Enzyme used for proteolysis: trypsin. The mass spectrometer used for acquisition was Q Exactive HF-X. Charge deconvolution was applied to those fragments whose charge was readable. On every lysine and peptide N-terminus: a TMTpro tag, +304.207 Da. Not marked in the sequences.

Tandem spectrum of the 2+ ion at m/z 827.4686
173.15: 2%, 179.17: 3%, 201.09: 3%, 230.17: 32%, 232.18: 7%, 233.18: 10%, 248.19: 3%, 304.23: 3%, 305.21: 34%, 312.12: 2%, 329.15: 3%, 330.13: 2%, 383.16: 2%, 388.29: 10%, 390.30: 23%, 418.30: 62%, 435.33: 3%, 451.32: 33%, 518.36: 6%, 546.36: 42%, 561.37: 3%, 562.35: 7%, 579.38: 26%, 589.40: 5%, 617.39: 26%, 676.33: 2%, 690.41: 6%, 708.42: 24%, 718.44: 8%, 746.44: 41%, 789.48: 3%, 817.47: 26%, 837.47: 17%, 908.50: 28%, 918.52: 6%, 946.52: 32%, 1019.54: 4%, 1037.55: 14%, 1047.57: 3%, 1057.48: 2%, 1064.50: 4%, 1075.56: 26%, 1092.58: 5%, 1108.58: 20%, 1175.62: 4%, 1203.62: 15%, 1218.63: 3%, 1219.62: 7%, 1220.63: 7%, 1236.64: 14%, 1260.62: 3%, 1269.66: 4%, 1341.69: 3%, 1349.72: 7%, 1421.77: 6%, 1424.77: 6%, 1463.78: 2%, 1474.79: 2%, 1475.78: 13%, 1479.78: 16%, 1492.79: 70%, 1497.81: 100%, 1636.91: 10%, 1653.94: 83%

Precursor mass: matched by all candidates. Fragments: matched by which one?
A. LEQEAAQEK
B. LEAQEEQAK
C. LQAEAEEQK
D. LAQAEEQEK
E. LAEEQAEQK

C. A count of matched b and y ions gives 6 for A, 6 for B, 16 for C, 10 for D and 8 for E.

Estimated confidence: 0.99
Interpreted peaks:
y1 451.32
y2 579.38
y3 708.42
y4 837.47
y5 908.50
y6 1037.55
y7 1108.58
y8 1236.64
b1 418.30
b2 546.36
b3 617.39
b4 746.44
b5 817.47
b6 946.52
b7 1075.56
b8 1203.62
y2-H2O 561.37
y2-NH3 562.35
y3-H2O 690.41
y6-H2O 1019.54
y8-H2O 1218.63
y8-NH3 1219.62
a1 390.30
a2 518.36
a3 589.40
a4 718.44
a5 789.48
a6 918.52
a7 1047.57
a8 1175.62
prec 1653.94
internal AE 201.09
internal EAE-H2O 312.12
internal QAE 329.15
internal EAE 330.13
whole tag 305.21